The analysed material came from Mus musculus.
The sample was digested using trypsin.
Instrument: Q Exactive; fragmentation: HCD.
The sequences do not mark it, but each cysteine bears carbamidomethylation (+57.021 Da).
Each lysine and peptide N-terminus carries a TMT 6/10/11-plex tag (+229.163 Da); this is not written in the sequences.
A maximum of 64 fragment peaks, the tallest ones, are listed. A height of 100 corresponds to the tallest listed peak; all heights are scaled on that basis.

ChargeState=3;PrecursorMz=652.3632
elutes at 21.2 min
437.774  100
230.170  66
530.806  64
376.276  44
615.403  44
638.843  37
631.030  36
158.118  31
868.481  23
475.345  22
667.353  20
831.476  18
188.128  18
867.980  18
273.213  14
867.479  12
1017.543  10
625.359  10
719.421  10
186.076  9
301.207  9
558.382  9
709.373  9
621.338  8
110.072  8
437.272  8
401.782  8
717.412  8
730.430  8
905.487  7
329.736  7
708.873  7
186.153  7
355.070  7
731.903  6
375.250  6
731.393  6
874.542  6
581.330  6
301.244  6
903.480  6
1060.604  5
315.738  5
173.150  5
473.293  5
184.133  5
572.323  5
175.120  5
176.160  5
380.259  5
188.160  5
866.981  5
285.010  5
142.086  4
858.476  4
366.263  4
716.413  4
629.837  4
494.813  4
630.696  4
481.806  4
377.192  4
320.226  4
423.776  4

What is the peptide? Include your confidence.
AKTN[Deamidated]ADTDGM[Oxidation]VK
Assignment confidence: 0.99

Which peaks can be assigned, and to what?
230.170,whole tag
273.213,a(1)
301.207,b(1)
329.736,b(2)^2
376.276,y(1)
380.259,b(3)^2
437.774,b(4)^2
473.293,b(5)^2
475.345,y(2)
530.806,b(6)^2
558.382,y(3)-64
572.323,b(7)-18^2
581.330,b(7)^2
615.403,y(4)-64
629.837,b(8)-18^2
631.030,precursor-64^3
638.843,b(8)^2
667.353,b(9)^2
730.430,y(5)-64
831.476,y(6)-64
874.542,b(4)
1017.543,y(8)-64
1060.604,b(6)

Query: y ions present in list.
y1 and y2.

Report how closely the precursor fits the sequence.
Theoretical m/z = 652.3623, thus error = +1.4 ppm.